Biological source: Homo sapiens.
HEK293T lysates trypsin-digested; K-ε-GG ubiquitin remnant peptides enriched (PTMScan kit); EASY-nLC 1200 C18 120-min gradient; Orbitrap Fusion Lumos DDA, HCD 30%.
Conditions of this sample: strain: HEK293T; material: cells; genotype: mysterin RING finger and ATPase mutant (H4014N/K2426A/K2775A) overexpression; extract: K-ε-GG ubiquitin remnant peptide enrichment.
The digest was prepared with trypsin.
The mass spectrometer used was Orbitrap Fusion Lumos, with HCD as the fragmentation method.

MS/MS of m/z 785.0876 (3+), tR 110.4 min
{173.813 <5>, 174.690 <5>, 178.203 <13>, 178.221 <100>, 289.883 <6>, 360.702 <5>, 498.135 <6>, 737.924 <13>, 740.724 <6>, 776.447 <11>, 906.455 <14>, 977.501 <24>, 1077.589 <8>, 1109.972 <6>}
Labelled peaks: 906.455 y8, 977.501 y9, 1077.589 b10
Putative IDs: {"LKGYTSWAIGLSVADLAESIMK": "possible, 60%", "anything else": "possible, 40%"}
Observed mass: 2352.241 Da